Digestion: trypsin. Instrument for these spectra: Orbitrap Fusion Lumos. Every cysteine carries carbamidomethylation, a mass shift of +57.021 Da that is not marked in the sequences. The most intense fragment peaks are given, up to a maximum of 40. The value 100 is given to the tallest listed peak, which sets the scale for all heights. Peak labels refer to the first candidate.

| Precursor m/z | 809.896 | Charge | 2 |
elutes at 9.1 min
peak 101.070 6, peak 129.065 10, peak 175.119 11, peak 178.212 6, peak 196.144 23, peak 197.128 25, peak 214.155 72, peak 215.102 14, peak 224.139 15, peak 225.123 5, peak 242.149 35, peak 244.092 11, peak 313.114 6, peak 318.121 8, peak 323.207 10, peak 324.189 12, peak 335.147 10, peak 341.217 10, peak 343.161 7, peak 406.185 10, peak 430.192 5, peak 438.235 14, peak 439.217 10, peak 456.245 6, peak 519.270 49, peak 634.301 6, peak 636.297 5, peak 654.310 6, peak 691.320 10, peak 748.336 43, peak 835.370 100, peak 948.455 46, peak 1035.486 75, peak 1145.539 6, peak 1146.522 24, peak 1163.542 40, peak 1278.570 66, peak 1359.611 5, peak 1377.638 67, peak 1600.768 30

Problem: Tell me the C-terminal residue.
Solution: Arginine (R)

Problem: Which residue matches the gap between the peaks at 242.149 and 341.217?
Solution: The difference is 99.068, which corresponds to valine (V), residue mass 99.068.

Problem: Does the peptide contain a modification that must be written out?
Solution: Nope.

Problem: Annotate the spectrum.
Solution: 101.070 [a1] | 175.119 [y1] | 214.155 [a2] | 215.102 [VD internal] | 224.139 [b2-H2O] | 225.123 [b2-NH3] | 242.149 [b2] | 244.092 [DQ internal] | 318.121 [y2-NH3] | 323.207 [b3-H2O] | 324.189 [b3-NH3] | 335.147 [y2] | 341.217 [b3] | 343.161 [VDQ internal] | 406.185 [y3] | 430.192 [VDQS internal] | 438.235 [b4-H2O] | 439.217 [b4-NH3] | 456.245 [b4] | 519.270 [y4] | 634.301 [y5] | 654.310 [b6-NH3] | 691.320 [y6] | 748.336 [y7] | 835.370 [y8] | 948.455 [y9] | 1035.486 [y10] | 1145.539 [y11-H2O] | 1146.522 [y11-NH3] | 1163.542 [y11] | 1278.570 [y12] | 1377.638 [y13]

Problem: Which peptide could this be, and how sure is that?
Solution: {"QIVDQSLSGGDLACR": "almost certain, 99%"}